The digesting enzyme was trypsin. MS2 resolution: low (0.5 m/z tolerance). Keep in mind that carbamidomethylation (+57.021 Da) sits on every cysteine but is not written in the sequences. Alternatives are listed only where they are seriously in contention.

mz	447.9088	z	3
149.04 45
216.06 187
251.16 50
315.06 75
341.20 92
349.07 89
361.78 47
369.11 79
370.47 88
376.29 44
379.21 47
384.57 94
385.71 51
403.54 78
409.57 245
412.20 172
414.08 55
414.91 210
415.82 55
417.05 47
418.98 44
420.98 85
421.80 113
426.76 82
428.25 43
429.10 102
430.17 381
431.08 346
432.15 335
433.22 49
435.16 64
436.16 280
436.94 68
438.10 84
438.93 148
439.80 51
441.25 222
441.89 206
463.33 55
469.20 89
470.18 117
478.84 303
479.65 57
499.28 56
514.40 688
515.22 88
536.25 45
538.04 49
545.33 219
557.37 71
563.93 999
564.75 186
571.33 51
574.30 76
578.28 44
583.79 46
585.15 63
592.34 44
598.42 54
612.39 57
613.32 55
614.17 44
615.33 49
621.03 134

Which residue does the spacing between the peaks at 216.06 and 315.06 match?
The residue mass of valine (V) is 99.07, which matches the gap of 99.00.

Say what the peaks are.
216.06 b2
315.06 b3
379.21 y7(2+)
412.20 b9-H2O(2+)
414.91 y8(2+)
478.84 y9(2+)
514.40 y10(2+) or b5
563.93 y11(2+)
615.33 y5
621.03 y12(2+)

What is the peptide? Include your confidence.
1. TNVAQAAANEKPK (very strong, 99%)

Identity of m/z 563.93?
m/z 563.93 is y11(2+): the last 11 residues (VAQAAANEKPK), charge 2+.

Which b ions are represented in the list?
b2 and b3.

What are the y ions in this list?
y5, y7, y8, y9, y11 and y12.

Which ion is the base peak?
Peak m/z 563.93 -> y11(2+): the last 11 residues (VAQAAANEKPK), charge 2+.